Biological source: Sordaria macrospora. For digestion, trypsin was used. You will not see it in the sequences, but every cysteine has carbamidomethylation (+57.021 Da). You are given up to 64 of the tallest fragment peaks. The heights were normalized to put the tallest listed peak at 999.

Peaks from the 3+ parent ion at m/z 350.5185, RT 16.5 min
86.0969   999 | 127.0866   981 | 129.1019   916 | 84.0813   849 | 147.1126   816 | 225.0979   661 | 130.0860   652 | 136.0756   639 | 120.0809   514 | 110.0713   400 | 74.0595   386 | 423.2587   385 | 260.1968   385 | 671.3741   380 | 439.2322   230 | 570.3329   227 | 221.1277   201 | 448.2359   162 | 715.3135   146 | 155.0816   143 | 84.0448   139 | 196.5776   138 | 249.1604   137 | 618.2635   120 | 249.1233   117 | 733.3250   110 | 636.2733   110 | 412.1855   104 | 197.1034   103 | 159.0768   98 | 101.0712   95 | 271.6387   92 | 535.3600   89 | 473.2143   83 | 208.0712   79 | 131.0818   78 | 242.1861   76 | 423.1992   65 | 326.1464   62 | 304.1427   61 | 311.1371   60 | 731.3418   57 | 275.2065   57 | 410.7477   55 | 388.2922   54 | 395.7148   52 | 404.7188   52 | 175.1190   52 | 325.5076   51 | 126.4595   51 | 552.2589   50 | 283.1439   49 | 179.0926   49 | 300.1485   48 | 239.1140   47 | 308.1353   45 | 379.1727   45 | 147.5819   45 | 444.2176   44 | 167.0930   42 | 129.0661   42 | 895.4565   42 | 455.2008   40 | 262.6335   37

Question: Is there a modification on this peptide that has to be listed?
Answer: No, there is none to report.

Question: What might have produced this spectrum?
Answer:
1) GPSHTFYLK (prob. 0.99)

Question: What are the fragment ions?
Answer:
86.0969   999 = immonium L/I | 127.0866   981 = a(2) | 129.1019   916 = y(1)-H2O | 84.0813   849 = immonium K-NH3 | 147.1126   816 = y(1) | 225.0979   661 = int. SH | 130.0860   652 = y(1)-NH3 | 136.0756   639 = immonium Y | 120.0809   514 = immonium F | 110.0713   400 = immonium H | 74.0595   386 = y(1)^2 | 423.2587   385 = y(3) | 260.1968   385 = y(2) | 671.3741   380 = y(5) | 439.2322   230 = y(7)-H2O^2 | 570.3329   227 = y(4) | 221.1277   201 = int. TF-CO | 448.2359   162 = y(7)^2 | 715.3135   146 = ? | 155.0816   143 = b(2) | 84.0448   139 = ? | 196.5776   138 = ? | 249.1604   137 = ? | 618.2635   120 = ? | 249.1233   117 = int. TF | 733.3250   110 = int. PSHTFY | 636.2733   110 = ? | 412.1855   104 = int. TFY | 197.1034   103 = int. SH-CO | 159.0768   98 = ? | 101.0712   95 = ? | 271.6387   92 = ? | 535.3600   89 = ? | 473.2143   83 = int. SHTF | 208.0712   79 = ? | 131.0818   78 = ? | 242.1861   76 = y(2)-H2O | 423.1992   65 = int. PSHT | 326.1464   62 = int. SHT | 304.1427   61 = ? | 311.1371   60 = int. FY | 731.3418   57 = ? | 275.2065   57 = ? | 410.7477   55 = ? | 388.2922   54 = ? | 395.7148   52 = y(6)-H2O^2 | 404.7188   52 = y(6)^2 | 175.1190   52 = ? | 325.5076   51 = ? | 126.4595   51 = ? | 552.2589   50 = ? | 283.1439   49 = int. FY-CO | 179.0926   49 = ? | 300.1485   48 = ? | 239.1140   47 = int. HT | 308.1353   45 = int. SHT-H2O | 379.1727   45 = b(4) | 147.5819   45 = ? | 444.2176   44 = ? | 167.0930   42 = ? | 129.0661   42 = ? | 895.4565   42 = y(7) | 455.2008   40 = ? | 262.6335   37 = ?

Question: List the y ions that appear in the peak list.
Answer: y1, y2, y3, y4, y5, y6 and y7.

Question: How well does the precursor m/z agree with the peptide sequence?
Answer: The calculated m/z comes out at 350.5187, for an error of -0.5 ppm.

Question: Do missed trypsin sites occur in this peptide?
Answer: Zero missed sites.

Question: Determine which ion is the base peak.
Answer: At m/z 86.0969: immonium L/I, corresponding to the immonium ion of leucine or isoleucine.